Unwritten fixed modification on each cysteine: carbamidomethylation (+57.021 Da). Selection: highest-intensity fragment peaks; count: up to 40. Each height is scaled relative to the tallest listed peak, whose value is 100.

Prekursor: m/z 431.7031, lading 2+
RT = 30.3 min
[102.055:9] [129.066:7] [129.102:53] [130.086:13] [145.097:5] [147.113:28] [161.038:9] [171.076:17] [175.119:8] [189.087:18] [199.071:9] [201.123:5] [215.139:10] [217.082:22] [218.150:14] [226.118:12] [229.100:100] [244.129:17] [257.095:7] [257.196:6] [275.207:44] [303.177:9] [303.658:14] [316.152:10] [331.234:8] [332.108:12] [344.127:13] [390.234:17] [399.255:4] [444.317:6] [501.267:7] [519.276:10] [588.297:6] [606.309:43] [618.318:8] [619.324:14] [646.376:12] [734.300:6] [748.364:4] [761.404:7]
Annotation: none made
What it could be: none found

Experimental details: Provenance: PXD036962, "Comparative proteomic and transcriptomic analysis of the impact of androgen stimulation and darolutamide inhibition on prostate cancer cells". Derived from Homo sapiens. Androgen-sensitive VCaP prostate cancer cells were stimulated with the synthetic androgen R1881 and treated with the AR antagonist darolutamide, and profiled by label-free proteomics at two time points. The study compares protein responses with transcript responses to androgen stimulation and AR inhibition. The sample: strain: VCaP; material: prostate cancer cell line. The digest was prepared with trypsin. Fragmentation by HCD; spectra measured on Q Exactive Plus.